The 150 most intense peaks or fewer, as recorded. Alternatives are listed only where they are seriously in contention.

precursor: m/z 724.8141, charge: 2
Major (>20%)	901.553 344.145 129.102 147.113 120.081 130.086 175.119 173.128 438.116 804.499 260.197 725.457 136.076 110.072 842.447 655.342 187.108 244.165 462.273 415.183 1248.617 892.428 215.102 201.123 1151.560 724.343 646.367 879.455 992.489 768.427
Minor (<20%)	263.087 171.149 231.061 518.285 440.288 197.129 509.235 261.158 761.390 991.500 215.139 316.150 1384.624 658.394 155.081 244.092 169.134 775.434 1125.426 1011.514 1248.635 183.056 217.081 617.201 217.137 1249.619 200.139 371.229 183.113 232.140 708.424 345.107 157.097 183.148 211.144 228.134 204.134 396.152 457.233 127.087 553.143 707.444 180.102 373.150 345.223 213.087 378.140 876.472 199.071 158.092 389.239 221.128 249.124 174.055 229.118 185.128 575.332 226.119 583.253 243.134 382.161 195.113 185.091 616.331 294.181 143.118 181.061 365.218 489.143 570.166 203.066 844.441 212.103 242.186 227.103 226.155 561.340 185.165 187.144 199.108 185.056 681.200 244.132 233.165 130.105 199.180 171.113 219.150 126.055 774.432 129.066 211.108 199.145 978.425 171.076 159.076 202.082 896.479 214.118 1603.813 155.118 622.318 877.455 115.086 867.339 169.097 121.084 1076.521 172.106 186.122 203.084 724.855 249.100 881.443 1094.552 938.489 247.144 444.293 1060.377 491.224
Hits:
  C[Pyro-carbamidomethyl]FM[Oxidation]DQLHEELK - likely, 75%
  none of these - long shot, 25%
What each peak is:
110.072  imm H
120.081  imm F
121.084  imm F iso1
129.102  y1-18
130.086  y1-17
130.105  y1-18 iso1
147.113  y1
242.186  y2-18
260.197  y2
263.087  a2
371.229  y3-18
378.140  internal-HEE-18
389.239  y3
396.152  internal-HEE
438.116  b3
489.143  b4-64
509.235  internal-LHEE
518.285  y4
553.143  b4
617.201  b5-64
655.342  y5
681.200  b5
768.427  y6
879.455  y7-17
896.479  y7
1011.514  y8
1094.552  y9-64
1125.426  b9-64

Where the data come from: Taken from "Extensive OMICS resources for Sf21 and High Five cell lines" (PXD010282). The study's record names Spodoptera frugiperda and Trichoplusia ni. Experimental condition: strain: Sf21; material: cells; extract: tryptic peptides, high pH reversed-phase prefractionated; method: MaxQuant Andromeda peak list, HCD FTMS. The proteins were cleaved with trypsin. Fragment m/z values are singly charged equivalents where a charge could be assigned, and as recorded otherwise.